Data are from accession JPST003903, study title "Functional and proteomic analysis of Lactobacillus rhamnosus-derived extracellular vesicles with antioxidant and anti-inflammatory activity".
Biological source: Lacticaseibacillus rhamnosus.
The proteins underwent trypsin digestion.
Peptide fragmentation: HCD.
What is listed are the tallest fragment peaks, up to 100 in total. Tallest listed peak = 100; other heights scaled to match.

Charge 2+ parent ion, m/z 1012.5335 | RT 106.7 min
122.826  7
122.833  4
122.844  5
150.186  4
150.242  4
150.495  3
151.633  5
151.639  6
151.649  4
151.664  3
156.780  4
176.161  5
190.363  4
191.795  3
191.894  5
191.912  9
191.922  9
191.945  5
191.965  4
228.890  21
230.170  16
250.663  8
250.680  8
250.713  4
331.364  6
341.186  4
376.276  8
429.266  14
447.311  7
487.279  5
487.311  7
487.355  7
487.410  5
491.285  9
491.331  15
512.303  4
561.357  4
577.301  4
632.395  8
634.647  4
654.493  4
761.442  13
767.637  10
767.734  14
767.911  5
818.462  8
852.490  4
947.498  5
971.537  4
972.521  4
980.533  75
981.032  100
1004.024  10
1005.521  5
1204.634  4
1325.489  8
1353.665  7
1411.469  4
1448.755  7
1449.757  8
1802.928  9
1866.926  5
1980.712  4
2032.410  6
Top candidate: [TMT6plex]-AQM[Oxidation]PFGSIEGEANAK[TMT6plex] [90%]
Modified residues: a TMT 6/10/11-plex tag on the N-terminus, oxidation on M3 and a TMT 6/10/11-plex tag on K15
Chemical formula: C82[13C]8H144N20[15N]2O28S
Calculated monoisotopic mass: 2023.0450 Da
Mass error: +3.7 ppm
Explained intensity: 50%
Backbone bonds with an ion: 10 of 14
Measured neutral mass: 2023.052 Da
Fragment matches: 376.276 is y1; 447.311 is y2; 561.357 is y3; 632.395 is y4; 761.442 is y5; 818.462 is y6; 947.498 is y7; 1204.634 is y10; 1448.755 is y12; 429.266 is b2; 512.303 is b3-CH4SO; 980.533 is parent-CH4SO^2; 1004.024 is parent-NH3^2; 230.170 is cleaved tag; 981.032 is parent-CH4SO^2 iso1; 1449.757 is y12 iso1